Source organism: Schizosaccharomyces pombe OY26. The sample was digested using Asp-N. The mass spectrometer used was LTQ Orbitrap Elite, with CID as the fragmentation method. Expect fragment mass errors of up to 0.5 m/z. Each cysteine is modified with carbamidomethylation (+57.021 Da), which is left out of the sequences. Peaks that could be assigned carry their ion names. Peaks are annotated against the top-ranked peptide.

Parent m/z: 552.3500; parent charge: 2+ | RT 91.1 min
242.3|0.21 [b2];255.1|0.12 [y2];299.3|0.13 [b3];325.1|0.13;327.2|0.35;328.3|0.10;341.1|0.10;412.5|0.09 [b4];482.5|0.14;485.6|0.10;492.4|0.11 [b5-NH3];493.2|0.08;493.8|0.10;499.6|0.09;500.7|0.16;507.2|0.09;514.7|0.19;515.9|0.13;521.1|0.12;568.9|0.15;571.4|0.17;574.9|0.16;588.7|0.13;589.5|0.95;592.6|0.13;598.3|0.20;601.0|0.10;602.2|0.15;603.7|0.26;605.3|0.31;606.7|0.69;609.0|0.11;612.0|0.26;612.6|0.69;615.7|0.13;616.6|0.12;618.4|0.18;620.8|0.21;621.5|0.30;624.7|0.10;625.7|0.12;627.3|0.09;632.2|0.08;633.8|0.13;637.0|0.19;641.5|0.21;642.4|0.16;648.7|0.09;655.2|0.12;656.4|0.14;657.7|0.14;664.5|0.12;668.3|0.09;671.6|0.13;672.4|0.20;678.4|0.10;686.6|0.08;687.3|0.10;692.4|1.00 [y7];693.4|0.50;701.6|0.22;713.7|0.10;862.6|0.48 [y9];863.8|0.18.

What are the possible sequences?
LKGLPIAGVHV [secure, 99%]

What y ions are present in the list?
y2, y7 and y9.

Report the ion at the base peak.
The ion at m/z 692.4 is y7, corresponding to the last 7 residues (PIAGVHV), charge 1+.

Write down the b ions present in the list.
b2, b3 and b4.